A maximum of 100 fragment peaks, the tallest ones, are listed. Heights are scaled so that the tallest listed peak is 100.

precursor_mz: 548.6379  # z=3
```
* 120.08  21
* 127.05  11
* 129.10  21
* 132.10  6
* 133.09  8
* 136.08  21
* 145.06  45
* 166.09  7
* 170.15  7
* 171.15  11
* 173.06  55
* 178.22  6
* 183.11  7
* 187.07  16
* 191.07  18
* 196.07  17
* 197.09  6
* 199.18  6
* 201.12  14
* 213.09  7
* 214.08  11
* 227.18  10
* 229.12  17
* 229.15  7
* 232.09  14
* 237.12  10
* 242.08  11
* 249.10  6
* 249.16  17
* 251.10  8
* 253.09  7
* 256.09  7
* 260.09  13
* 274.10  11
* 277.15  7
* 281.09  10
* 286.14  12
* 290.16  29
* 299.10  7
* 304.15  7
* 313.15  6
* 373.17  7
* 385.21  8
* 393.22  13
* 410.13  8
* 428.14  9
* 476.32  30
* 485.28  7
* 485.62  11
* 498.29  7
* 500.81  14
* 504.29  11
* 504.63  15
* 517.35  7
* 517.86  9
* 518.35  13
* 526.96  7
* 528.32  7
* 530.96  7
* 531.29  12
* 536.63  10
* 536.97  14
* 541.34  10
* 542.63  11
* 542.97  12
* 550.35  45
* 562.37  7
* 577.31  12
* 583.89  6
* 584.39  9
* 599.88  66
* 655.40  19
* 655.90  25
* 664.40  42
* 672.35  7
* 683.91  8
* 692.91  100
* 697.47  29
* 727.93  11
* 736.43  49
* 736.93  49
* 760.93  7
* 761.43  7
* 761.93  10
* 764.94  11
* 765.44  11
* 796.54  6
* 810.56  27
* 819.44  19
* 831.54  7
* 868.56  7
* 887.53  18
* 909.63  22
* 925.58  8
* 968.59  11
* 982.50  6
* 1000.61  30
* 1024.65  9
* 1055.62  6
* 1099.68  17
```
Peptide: DGSGEVVLSRKVLLDG - near certain, 99%
Modifications: none
Mass error: +1.7 ppm
Matched intensity: 56%
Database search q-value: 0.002
Source protein: Complement C3 (C3, P01024)
Taxon: Homo sapiens
Measured neutral mass: 1642.892 Da
Residues the ladder does not order: S9-L13, D15-G16
Peak identities: 145.06 a2, 173.06 b2, 183.11 int. LS-18, 187.07 int. GE, 191.07 y2, 199.18 int. LL-28, 201.12 int. LS, 227.18 int. LL, 229.12 int. EV, 232.09 a3, 242.08 b3-18, 256.09 int. SGE-18, 260.09 b3, 274.10 int. SGE, 286.14 y3-18, 299.10 b4-18, 304.15 y3, 373.17 int. SGEV, 385.21 int. GEVV, 428.14 b5-18, 498.29 y5-18, 500.81 y9(2+), 541.34 y10-18(2+), 542.63 precursor-18(3+), 542.97 precursor-18(3+) M+1, 550.35 y10(2+), 599.88 y11(2+), 655.40 y12-18(2+), 655.90 y12-18(2+) M+1, 664.40 y12(2+), 683.91 y13-18(2+), 692.91 y13(2+), 736.43 y14(2+), 736.93 y14(2+) M+1, 764.94 y15(2+), 765.44 y15(2+) M+1, 887.53 y8, 982.50 b10-18, 1000.61 y9, 1099.68 y10

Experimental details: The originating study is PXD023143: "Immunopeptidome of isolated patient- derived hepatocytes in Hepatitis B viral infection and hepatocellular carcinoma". Sample: Homo sapiens. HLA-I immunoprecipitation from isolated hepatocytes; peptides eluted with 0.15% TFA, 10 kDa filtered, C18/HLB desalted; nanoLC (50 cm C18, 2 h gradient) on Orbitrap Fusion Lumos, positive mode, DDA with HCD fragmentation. The sample: extract: HLA-I bound peptides (immunoprecipitation). The experiment did not involve protease digestion of the sample. How were the spectra acquired? On Orbitrap Fusion Lumos, using HCD.